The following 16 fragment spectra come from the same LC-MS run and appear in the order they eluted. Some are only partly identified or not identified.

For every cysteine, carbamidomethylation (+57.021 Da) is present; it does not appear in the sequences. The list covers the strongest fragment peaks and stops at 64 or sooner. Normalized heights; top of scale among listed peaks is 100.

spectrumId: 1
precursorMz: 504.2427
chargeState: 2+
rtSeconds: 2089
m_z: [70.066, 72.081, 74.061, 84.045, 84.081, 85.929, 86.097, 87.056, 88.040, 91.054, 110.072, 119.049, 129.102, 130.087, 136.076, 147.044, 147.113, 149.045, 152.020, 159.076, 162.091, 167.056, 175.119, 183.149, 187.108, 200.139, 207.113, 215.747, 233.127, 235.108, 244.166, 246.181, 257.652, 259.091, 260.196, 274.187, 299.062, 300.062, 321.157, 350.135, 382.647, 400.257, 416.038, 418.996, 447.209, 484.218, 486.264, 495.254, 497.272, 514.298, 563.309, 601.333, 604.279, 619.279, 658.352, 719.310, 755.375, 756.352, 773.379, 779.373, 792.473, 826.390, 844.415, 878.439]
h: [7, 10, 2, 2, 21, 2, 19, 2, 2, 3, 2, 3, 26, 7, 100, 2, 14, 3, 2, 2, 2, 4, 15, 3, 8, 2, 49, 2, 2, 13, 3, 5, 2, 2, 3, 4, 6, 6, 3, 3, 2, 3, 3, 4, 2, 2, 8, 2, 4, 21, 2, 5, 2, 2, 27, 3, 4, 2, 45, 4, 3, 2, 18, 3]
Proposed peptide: YAN(deam)GSPIER (near certain)
Labelled peaks: 70.066 (imm. P), 84.045 (imm. E-H2O), 86.097 (imm. L/I), 136.076 (imm. Y), 175.119 (y1), 207.113 (a2), 235.108 (b2), 257.652 (y4^2), 350.135 (b3), 497.272 (y4-NH3), 514.298 (y4), 601.333 (y5), 658.352 (y6), 755.375 (y7-H2O), 756.352 (y7-NH3), 773.379 (y7), 844.415 (y8)

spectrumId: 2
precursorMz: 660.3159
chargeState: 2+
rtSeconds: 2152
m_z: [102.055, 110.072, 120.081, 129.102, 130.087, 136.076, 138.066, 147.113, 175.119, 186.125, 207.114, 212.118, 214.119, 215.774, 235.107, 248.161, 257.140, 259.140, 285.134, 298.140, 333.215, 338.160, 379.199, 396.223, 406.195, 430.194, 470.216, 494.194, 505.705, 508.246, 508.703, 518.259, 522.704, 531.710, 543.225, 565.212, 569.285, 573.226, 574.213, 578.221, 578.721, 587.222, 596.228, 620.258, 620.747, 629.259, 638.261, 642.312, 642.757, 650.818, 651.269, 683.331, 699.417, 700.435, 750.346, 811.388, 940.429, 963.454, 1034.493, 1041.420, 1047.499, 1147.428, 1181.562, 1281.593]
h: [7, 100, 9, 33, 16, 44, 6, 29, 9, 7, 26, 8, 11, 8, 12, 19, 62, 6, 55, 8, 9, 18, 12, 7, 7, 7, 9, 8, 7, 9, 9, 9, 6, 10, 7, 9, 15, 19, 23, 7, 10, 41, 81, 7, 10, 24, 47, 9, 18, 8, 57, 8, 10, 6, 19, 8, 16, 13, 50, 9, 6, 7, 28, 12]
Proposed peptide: HFANVNQEMTK with an M+1 precursor (near certain)
Labelled peaks: 102.055 (imm. E), 110.072 (imm. H), 120.081 (imm. F), 129.102 (y1-H2O), 130.087 (y1-NH3), 147.113 (y1), 186.125 (internal-NV-CO), 214.119 (internal-NV), 248.161 (y2), 257.140 (a2), 285.134 (b2), 338.160 (b3-H2O), 379.199 (y3), 406.195 (b7^2), 470.216 (b4), 508.246 (y4), 569.285 (b5), 650.818 (p-H2O^2), 683.331 (b6), 750.346 (y6), 811.388 (b7), 940.429 (b8), 963.454 (y8), 1034.493 (y9), 1181.562 (y10)

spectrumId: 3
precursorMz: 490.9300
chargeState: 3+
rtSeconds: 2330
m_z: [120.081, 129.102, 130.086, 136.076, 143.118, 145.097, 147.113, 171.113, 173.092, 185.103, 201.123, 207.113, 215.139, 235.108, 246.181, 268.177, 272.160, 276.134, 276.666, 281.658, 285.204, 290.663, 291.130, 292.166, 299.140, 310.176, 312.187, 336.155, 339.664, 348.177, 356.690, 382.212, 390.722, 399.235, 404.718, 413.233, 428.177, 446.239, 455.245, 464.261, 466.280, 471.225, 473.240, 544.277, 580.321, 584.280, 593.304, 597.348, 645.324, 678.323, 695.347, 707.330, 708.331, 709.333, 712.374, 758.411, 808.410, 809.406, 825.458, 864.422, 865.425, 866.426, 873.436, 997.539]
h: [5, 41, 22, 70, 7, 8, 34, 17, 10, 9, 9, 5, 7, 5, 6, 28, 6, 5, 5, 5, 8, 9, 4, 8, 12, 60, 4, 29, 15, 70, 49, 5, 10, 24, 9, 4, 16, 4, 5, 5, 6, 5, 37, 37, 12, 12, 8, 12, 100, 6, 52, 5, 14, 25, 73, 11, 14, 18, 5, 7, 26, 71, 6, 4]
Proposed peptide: KRPTNDITAYYK with an M+1 precursor (near certain)
Labelled peaks: 129.102 (y1-H2O), 130.086 (y1-NH3), 136.076 (imm. Y), 145.097 (internal-TA-CO), 147.113 (y1), 173.092 (internal-TA), 207.113 (internal-AY-CO), 215.139 (internal-IT), 235.108 (internal-AY), 268.177 (b2-NH3), 285.204 (b2), 290.663 (b5-NH3^2), 292.166 (y2-H2O), 310.176 (y2), 336.155 (internal-TAY), 348.177 (b6-NH3^2), 356.690 (b6^2), 404.718 (b7-NH3^2), 413.233 (b7^2), 428.177 (internal-PTND), 455.245 (b8-NH3^2), 466.280 (b4-NH3), 473.240 (y3), 544.277 (y4), 580.321 (b5-NH3), 597.348 (b5), 645.324 (y5), 695.347 (b6-NH3), 712.374 (b6), 758.411 (y6), 825.458 (b7), 873.436 (y7), 997.539 (b9)

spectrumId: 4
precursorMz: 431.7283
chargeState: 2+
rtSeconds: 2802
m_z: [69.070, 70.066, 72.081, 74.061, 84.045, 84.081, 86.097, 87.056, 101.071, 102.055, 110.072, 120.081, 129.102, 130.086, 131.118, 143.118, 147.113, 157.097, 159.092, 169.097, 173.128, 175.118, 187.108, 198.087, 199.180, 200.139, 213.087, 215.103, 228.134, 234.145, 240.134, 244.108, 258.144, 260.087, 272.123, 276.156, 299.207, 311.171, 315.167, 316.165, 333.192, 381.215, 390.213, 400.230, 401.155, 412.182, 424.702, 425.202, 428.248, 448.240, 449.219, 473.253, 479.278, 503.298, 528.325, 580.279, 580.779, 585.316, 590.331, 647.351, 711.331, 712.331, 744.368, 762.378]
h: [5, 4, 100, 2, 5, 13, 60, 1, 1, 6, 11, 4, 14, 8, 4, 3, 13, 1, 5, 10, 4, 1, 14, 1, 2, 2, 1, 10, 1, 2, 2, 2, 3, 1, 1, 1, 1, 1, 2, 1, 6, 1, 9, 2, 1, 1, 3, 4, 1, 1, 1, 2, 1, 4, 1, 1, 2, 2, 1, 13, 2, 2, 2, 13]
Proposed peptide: VDGSLGWK with an M+1 precursor (near certain)
Labelled peaks: 72.081 (imm. V), 84.081 (imm. K-NH3), 86.097 (imm. L/I), 129.102 (y1-H2O), 130.086 (y1-NH3), 147.113 (y1), 159.092 (imm. W), 187.108 (a2), 215.103 (b2), 240.134 (internal-GSL-H2O), 244.108 (internal-GW), 258.144 (internal-GSL), 260.087 (internal-DGS), 272.123 (b3), 315.167 (internal-GSLG), 316.165 (y2-NH3), 333.192 (y2), 390.213 (y3), 503.298 (y4), 590.331 (y5), 647.351 (y6), 744.368 (y7-H2O), 762.378 (y7)

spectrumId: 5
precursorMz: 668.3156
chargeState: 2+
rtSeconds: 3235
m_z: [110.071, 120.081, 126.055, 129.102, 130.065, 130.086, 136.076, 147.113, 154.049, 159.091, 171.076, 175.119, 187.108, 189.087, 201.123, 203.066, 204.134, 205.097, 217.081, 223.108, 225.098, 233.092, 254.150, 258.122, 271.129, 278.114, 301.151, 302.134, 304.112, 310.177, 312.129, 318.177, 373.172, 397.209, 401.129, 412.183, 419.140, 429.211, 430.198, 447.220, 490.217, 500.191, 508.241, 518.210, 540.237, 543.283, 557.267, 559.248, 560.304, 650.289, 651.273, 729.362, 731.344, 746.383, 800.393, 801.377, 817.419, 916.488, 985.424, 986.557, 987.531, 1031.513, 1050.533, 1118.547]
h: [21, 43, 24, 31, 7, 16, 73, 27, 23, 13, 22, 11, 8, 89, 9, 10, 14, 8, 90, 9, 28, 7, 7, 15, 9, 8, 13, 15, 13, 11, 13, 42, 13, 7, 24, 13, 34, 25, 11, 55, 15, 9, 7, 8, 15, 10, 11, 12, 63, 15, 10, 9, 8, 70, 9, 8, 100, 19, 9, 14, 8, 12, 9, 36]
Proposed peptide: SESDVAWIENGK with an M+1 precursor (near certain)
Labelled peaks: 129.102 (y1-H2O), 130.086 (y1-NH3), 147.113 (y1), 159.091 (imm. W), 187.108 (y2-NH3), 189.087 (a2), 203.066 (internal-SD), 204.134 (y2), 217.081 (b2), 258.122 (internal-AW), 301.151 (y3-NH3), 302.134 (internal-SDV), 304.112 (b3), 318.177 (y3), 373.172 (internal-SDVA), 401.129 (b4-H2O), 419.140 (b4), 429.211 (y4-H2O), 447.220 (y4), 490.217 (a5), 518.210 (b5), 560.304 (y5), 729.362 (y6-NH3), 746.383 (y6), 800.393 (y7-NH3), 817.419 (y7), 916.488 (y8), 1031.513 (y9), 1118.547 (y10)

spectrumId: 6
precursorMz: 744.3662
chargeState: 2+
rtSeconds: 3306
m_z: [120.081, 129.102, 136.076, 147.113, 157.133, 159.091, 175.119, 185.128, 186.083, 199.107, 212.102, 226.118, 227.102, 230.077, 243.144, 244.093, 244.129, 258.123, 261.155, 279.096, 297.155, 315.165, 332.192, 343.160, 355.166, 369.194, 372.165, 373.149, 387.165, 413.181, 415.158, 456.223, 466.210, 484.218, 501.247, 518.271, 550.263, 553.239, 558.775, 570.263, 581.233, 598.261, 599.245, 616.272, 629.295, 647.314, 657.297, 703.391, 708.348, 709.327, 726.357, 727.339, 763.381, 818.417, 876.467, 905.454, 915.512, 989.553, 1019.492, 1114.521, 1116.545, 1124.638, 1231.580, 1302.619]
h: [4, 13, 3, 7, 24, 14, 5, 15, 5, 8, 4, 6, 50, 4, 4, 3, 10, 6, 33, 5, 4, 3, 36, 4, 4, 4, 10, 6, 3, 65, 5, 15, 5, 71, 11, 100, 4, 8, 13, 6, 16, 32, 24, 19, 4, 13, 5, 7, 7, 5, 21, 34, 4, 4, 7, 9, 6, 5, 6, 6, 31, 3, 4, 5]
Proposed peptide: AIADPNSDANMVLR with an M+1 precursor (near certain)
Labelled peaks: 157.133 (a2), 175.119 (y1), 185.128 (b2), 501.247 (y9-H2O^2), 550.263 (y10-NH3^2), 558.775 (y10^2), 703.391 (y6), 708.348 (y13^2), 818.417 (y7), 905.454 (y8), 1019.492 (y9), 1116.545 (y10), 1231.580 (y11), 1302.619 (y12)

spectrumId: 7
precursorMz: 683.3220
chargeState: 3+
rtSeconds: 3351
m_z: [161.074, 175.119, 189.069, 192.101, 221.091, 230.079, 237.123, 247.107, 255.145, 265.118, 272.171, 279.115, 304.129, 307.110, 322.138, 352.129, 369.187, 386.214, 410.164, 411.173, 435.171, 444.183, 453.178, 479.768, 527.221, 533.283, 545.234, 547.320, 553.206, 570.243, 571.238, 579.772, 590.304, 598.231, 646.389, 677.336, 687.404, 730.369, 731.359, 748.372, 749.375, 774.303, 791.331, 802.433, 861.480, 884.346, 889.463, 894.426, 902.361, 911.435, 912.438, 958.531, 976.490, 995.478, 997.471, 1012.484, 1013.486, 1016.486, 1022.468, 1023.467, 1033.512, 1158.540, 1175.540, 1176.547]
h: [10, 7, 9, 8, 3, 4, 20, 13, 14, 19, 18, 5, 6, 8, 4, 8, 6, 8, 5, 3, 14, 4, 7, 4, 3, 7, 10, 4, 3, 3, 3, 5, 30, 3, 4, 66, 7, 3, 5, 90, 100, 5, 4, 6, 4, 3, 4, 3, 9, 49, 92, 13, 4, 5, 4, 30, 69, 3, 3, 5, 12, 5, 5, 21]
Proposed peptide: TPGAW(diox)NDQIGSSDGGVDLVK (long shot)
Labelled peaks: 527.221 (b5-H2O), 545.234 (b5), 687.404 (y7), 774.303 (b7), 802.433 (y8), 884.346 (b8-H2O), 889.463 (y9), 902.361 (b8), 976.490 (y10), 1016.486 (y11-NH3), 1033.512 (y11)

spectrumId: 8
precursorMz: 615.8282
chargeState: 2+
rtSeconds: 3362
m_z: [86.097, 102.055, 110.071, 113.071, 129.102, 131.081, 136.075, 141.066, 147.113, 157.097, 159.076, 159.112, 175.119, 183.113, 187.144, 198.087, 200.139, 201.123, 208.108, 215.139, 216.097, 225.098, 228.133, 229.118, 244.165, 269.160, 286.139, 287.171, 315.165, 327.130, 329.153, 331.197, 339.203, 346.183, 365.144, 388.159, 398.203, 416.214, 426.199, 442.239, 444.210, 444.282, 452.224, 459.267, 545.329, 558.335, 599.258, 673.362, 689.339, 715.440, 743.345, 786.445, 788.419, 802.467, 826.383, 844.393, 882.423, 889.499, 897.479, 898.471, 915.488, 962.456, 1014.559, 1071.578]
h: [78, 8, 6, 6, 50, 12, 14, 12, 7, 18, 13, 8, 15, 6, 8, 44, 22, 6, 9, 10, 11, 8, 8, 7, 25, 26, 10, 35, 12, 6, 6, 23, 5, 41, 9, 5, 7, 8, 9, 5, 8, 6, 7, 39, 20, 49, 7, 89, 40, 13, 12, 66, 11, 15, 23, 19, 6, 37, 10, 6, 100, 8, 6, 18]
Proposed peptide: GTGVEIDVIGNR with an M+1 precursor (near certain)
Labelled peaks: 86.097 (imm. L/I), 102.055 (imm. E), 129.102 (internal-GV-CO), 131.081 (a2), 141.066 (b2-H2O), 157.097 (internal-GV), 159.076 (b2), 175.119 (y1), 198.087 (b3-H2O), 201.123 (internal-VE-CO), 216.097 (b3), 229.118 (internal-VE), 286.139 (internal-GVE), 287.171 (a4), 315.165 (b4), 329.153 (y3-NH3), 346.183 (y3), 416.214 (a5), 426.199 (b5-H2O), 442.239 (y4-NH3), 444.210 (b5), 459.267 (y4), 558.335 (y5), 673.362 (y6), 786.445 (y7), 897.479 (y8-H2O), 915.488 (y8), 1014.559 (y9), 1071.578 (y10)

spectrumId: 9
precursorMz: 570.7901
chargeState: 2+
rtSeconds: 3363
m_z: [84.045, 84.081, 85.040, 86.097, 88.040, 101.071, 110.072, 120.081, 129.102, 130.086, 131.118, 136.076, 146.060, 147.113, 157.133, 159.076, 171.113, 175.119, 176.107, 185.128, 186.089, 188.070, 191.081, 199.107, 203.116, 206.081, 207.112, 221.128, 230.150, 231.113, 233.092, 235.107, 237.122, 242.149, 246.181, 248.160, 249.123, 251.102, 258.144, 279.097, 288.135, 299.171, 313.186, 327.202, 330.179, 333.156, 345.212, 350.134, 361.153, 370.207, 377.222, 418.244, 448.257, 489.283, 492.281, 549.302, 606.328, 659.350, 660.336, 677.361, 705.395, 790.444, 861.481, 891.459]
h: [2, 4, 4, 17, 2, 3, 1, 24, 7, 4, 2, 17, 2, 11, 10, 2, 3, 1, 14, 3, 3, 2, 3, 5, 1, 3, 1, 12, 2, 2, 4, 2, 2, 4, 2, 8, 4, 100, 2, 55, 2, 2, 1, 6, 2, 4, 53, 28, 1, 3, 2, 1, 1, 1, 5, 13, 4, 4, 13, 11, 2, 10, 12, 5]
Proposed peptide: DYAIQGFPTK with an M+1 precursor (near certain)
Labelled peaks: 84.045 (imm. Q-NH3), 84.081 (imm. K-NH3), 86.097 (imm. L/I), 88.040 (a1), 101.071 (imm. Q), 120.081 (imm. F), 129.102 (y1-H2O), 130.086 (y1-NH3), 136.076 (imm. Y), 147.113 (y1), 157.133 (internal-AI-CO), 171.113 (internal-PT-CO), 185.128 (internal-AI), 186.089 (internal-QG), 199.107 (internal-PT), 207.112 (internal-YA-CO), 230.150 (y2-H2O), 235.107 (internal-YA), 242.149 (internal-IQ), 248.160 (y2), 251.102 (a2), 279.097 (b2), 299.171 (internal-IQG), 313.186 (internal-AIQ), 327.202 (y3-H2O), 330.179 (y6-H2O^2), 333.156 (internal-QGF), 345.212 (y3), 350.134 (b3), 370.207 (internal-AIQG), 492.281 (y4), 549.302 (y5), 659.350 (y6-H2O), 660.336 (y6-NH3), 677.361 (y6), 790.444 (y7), 861.481 (y8)

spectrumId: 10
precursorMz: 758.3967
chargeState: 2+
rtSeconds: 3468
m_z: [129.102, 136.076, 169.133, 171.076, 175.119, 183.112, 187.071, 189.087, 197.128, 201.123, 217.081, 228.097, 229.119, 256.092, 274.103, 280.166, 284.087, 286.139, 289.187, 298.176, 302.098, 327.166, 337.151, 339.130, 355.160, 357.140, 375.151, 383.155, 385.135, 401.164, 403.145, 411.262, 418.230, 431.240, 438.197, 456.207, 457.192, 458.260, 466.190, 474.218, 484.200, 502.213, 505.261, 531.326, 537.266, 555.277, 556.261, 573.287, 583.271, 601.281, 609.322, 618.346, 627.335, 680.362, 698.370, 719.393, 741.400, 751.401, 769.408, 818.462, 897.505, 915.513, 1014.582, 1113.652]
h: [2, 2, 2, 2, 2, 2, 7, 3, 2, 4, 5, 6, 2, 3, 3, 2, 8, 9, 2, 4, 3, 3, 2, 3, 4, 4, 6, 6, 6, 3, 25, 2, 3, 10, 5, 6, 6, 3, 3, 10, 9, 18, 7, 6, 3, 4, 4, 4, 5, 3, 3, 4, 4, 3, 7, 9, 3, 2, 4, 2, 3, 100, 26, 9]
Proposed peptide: TS(fo)GEVVPVTLSEAAK (toss-up) or (fo)-TSGEVVPVTLSEAAK (long shot) or T(fo)SGEVVPVTLSEAAK (long shot)
These differ only in where the modification sits.
Labelled peaks under the best match: 129.102 (y1-H2O), 169.133 (internal-VP-CO), 187.071 (internal-GE), 189.087 (a2), 197.128 (internal-VP), 201.123 (y2-NH3), 217.081 (b2), 229.119 (internal-EV), 256.092 (b3-H2O), 274.103 (b3), 280.166 (internal-PVT-H2O), 284.087 (internal-S(fo)GE-H2O), 286.139 (internal-GEV), 289.187 (y3), 298.176 (internal-PVT), 302.098 (internal-S(fo)GE), 375.151 (a4), 385.135 (b4-H2O), 401.164 (internal-S(fo)GEV), 403.145 (b4), 411.262 (internal-PVTL), 418.230 (y4), 458.260 (y9^2), 474.218 (a5), 484.200 (b5-H2O), 502.213 (b5), 505.261 (y5), 573.287 (a6), 583.271 (b6-H2O), 601.281 (b6), 618.346 (y6), 627.335 (internal-PVTLSE), 719.393 (y7), 818.462 (y8), 897.505 (y9-H2O), 915.513 (y9), 1014.582 (y10), 1113.652 (y11)

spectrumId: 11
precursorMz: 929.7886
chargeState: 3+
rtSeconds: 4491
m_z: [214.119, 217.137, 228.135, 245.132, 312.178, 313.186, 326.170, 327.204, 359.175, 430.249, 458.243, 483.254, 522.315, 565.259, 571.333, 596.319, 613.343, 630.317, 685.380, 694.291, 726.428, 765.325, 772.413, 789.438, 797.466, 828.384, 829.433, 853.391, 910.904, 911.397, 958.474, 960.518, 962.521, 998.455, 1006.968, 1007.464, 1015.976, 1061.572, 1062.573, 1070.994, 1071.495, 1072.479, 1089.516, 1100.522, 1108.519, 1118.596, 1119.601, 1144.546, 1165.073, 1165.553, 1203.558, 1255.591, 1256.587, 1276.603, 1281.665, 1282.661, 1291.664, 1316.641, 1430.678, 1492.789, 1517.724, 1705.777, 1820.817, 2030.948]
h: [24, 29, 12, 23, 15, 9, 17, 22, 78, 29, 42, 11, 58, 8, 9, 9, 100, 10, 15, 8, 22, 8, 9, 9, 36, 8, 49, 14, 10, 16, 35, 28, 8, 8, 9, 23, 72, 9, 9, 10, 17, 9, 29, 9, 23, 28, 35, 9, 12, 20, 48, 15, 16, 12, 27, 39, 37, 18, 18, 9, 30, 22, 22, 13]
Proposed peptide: MLNVIGQPIDGMSNLNMEGSYPIHR with an M+1 precursor (near certain)
Labelled peaks: 214.119 (internal-NV), 217.137 (a2), 228.135 (internal-LN), 245.132 (b2), 312.178 (y2), 326.170 (internal-PID), 327.204 (internal-LNV), 359.175 (b3), 430.249 (a4), 458.243 (b4), 522.315 (y4), 571.333 (b5), 685.380 (y5), 772.413 (y6), 829.433 (y7), 853.391 (y15^2), 910.904 (y16^2), 958.474 (y8), 1006.968 (y18-H2O^2), 1007.464 (y18-NH3^2), 1015.976 (y18^2), 1070.994 (y19-H2O^2), 1071.495 (y9-H2O), 1072.479 (y9-NH3), 1089.516 (y9), 1108.519 (y20^2), 1203.558 (y10), 1316.641 (y11), 1430.678 (y12), 1517.724 (y13), 1705.777 (y15), 1820.817 (y16), 2030.948 (y18)

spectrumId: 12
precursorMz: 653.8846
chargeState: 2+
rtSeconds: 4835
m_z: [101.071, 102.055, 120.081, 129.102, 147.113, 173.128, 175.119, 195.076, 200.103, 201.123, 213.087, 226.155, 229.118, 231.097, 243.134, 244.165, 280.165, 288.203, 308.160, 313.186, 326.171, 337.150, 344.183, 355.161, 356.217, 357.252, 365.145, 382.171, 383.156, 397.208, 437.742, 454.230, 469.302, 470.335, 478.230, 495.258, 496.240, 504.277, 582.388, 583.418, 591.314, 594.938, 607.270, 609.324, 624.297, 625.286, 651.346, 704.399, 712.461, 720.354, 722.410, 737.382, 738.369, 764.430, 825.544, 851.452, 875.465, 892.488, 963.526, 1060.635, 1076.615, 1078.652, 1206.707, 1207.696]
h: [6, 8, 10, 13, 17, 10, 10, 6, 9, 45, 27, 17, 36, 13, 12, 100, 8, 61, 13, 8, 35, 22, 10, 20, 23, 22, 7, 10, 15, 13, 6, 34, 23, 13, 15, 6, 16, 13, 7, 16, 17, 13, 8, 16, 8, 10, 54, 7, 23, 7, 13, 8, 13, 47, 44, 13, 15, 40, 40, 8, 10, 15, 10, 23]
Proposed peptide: VEN(-nh3)GVLEILLPK (likely)
Labelled peaks: 102.055 (imm. E), 129.102 (y1-H2O), 147.113 (y1), 201.123 (a2), 226.155 (y2-H2O), 229.118 (b2), 244.165 (y2), 355.161 (a4), 356.217 (internal-LEI), 357.252 (y3), 365.145 (b4-H2O), 383.156 (b4), 469.302 (internal-LEIL), 470.335 (y4), 583.418 (y5), 712.461 (y6), 825.544 (y7), 1060.635 (y10-H2O), 1078.652 (y10), 1207.696 (y11)

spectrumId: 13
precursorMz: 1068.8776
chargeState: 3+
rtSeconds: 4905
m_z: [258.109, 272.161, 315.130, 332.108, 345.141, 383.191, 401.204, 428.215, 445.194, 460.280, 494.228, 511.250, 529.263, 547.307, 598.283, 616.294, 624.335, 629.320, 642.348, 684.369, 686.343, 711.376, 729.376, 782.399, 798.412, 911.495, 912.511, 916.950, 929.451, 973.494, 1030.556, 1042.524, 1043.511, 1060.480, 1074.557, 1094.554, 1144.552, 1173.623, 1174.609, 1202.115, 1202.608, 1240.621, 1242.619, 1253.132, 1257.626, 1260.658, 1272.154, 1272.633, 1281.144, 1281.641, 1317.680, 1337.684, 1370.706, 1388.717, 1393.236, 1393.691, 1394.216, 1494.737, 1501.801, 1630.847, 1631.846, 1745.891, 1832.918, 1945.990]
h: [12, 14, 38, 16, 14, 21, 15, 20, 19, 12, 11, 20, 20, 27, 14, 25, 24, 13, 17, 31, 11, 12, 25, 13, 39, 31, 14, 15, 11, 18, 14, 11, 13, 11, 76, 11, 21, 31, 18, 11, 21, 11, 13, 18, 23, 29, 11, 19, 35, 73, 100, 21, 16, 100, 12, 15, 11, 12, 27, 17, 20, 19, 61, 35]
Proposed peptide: TIGEQLGTSEQIISDEIAGSVYLNHSAIEK with an M+2 precursor (near certain)
Labelled peaks: 258.109 (internal-EQ), 272.161 (b3), 315.130 (internal-GEQ), 332.108 (internal-SDE), 345.141 (internal-SEQ), 383.191 (b4-H2O), 401.204 (b4), 428.215 (internal-IGEQ), 445.194 (internal-ISDE), 460.280 (y4), 511.250 (b5-H2O), 529.263 (b5), 547.307 (y5), 624.335 (b6-H2O), 642.348 (b6), 684.369 (y6), 686.343 (y13-NH3^2), 782.399 (b8-H2O), 798.412 (y7), 911.495 (y8), 916.950 (y17^2), 973.494 (y18^2), 1074.557 (y9), 1144.552 (b11), 1173.623 (y10), 1202.115 (y22^2), 1202.608 (y22^2 13C), 1240.621 (b12-NH3), 1257.626 (b12), 1260.658 (y11), 1272.633 (y24-NH3^2), 1281.144 (y24^2), 1281.641 (y24^2 13C), 1317.680 (y12), 1337.684 (y25^2), 1370.706 (b13), 1388.717 (y13), 1494.737 (y28^2), 1501.801 (y14), 1630.847 (y15), 1631.846 (y15 13C), 1745.891 (y16), 1832.918 (y17), 1945.990 (y18)

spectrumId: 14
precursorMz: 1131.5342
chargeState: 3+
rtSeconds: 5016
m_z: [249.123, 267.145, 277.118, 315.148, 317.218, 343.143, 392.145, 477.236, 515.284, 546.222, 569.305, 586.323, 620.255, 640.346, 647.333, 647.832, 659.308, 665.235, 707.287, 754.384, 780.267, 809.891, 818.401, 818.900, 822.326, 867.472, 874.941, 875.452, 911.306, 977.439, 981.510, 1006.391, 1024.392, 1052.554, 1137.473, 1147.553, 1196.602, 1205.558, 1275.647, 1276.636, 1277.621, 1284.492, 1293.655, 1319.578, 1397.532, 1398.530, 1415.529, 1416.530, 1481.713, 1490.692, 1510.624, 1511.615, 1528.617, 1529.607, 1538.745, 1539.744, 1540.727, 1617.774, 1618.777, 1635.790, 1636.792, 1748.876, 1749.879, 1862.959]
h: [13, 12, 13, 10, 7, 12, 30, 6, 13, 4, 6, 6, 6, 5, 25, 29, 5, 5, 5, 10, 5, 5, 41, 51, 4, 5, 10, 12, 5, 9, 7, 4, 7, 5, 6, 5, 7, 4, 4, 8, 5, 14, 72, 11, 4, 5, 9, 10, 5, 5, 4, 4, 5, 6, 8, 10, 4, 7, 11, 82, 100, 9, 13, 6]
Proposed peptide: FEDIDSFEDADMLLLPGGMPGSANLNAHDGLK with an M+3 precursor (near certain)
Labelled peaks: 249.123 (a2), 277.118 (b2), 317.218 (y3), 343.143 (internal-PGGM), 392.145 (b3), 569.305 (y5), 620.255 (b5), 640.346 (y6), 647.333 (y13^2), 647.832 (y13^2 13C), 707.287 (b6), 754.384 (y7), 809.891 (y17-NH3^2), 818.401 (y17^2), 818.900 (y17^2 13C), 867.472 (y8), 874.941 (y18^2), 981.510 (y9), 1052.554 (y10), 1196.602 (y12), 1275.647 (y13-H2O), 1276.636 (y13-NH3), 1284.492 (b11), 1293.655 (y13), 1397.532 (b12-H2O), 1398.530 (b12-H2O 13C), 1415.529 (b12), 1416.530 (b12 13C), 1481.713 (y15), 1528.617 (b13), 1529.607 (b13 13C), 1538.745 (y16), 1539.744 (y16 13C), 1617.774 (y17-H2O), 1618.777 (y17-NH3), 1635.790 (y17), 1636.792 (y17 13C), 1748.876 (y18), 1749.879 (y18 13C)

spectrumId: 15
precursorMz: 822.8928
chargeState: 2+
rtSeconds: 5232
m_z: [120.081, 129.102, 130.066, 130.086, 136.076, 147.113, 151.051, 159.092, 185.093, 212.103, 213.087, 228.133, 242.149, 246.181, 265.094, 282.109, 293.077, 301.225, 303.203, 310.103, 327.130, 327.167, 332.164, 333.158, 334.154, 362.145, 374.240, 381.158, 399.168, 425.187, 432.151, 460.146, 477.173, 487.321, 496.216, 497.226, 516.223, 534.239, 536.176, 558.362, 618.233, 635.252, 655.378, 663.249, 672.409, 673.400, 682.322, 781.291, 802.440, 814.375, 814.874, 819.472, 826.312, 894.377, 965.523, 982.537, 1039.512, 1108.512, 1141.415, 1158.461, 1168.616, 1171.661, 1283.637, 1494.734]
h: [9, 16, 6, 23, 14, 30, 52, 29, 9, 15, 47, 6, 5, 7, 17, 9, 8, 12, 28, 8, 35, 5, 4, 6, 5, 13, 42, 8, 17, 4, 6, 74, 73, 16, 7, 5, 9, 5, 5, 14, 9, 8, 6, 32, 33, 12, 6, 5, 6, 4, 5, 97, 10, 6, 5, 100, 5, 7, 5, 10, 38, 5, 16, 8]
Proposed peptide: unassigned

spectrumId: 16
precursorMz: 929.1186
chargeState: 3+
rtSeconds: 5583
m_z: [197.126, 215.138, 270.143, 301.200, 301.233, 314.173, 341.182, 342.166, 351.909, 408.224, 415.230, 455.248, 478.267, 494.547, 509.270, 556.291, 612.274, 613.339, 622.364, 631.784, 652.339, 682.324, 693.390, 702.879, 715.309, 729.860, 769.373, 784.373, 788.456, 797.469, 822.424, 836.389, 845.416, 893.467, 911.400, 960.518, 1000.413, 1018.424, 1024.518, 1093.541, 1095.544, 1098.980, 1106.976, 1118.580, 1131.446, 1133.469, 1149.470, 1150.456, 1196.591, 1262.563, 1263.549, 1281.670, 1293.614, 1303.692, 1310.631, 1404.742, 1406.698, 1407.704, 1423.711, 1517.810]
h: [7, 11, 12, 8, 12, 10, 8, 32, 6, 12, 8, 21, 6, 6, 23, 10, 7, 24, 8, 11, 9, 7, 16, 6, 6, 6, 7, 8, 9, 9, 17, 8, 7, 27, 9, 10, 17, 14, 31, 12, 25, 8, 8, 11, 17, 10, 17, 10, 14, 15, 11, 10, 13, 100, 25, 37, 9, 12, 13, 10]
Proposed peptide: AVGSEANCAASMIVLNTAMAEALTNFK with an M+1 precursor (near certain)
Labelled peaks: 408.224 (y3), 509.270 (y4), 622.364 (y5), 693.390 (y6), 822.424 (y7), 893.467 (y8), 1000.413 (b11-H2O), 1018.424 (b11), 1024.518 (y9), 1095.544 (y10), 1131.446 (b12-H2O), 1149.470 (b12), 1196.591 (y11), 1262.563 (b13), 1293.614 (y12-NH3), 1310.631 (y12), 1406.698 (y13-NH3), 1407.704 (y13-NH3 13C), 1423.711 (y13)

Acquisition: Sample organism: Segatella baroniae B14. Experimental condition: strain: B14; material: cells; medium: M2-B. Protease used: trypsin. Tandem mass spectra were obtained on Q Exactive HF by means of HCD fragmentation.